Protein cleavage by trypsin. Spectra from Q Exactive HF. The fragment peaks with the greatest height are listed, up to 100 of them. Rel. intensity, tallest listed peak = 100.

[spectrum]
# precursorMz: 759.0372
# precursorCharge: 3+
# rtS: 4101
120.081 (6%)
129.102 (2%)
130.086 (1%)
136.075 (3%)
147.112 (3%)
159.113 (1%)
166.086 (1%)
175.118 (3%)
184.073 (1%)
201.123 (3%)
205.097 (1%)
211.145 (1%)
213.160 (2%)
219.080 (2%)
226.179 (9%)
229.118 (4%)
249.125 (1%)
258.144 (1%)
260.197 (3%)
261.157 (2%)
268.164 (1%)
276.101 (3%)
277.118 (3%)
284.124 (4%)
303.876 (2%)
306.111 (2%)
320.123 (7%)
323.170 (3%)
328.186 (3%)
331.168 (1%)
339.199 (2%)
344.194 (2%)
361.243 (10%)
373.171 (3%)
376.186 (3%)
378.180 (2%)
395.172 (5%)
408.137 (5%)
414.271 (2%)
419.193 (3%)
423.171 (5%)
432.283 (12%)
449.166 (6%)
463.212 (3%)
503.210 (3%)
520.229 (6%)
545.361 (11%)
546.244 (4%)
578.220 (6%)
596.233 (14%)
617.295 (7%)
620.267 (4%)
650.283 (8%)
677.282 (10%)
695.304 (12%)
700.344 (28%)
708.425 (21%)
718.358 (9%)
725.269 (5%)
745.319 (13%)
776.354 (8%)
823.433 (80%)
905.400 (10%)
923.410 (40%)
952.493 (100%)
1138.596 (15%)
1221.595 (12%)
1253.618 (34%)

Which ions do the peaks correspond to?
147.11 = y1, 260.20 = y2, 361.24 = y3, 432.28 = y4, 545.36 = y5, 708.43 = y6, 952.49 = y8, 1138.60 = y10, 1253.62 = y11, 205.10 = b2, 320.12 = b3, 596.23 = b5, 695.30 = b6, 923.41 = b8, 129.10 = y1-H2O, 130.09 = y1-NH3, 414.27 = y4-H2O, 578.22 = b5-H2O, 677.28 = b6-H2O, 905.40 = b8-H2O, 201.12 = internal-EV-CO, 229.12 = internal-EV, 277.12 = internal-FE, 328.19 = internal-VEV, 376.19 = internal-FEV, 408.14 = internal-EDY, 449.17 = internal-GDFE, 120.08 = imm(F), 136.08 = imm(Y)

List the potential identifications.
FGDFEVEVVDSVEDYLATLK
Certainty: 0.99
Other possibilities: nothing close

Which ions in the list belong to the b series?
b2, b3, b5, b6 and b8.

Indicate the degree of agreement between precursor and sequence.
With a calculated m/z of 759.0387, the error comes to -2.0 ppm.

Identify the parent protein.
Phosphoglucomutase (A6XGS3, Polytomella parva), residues 66 to 85.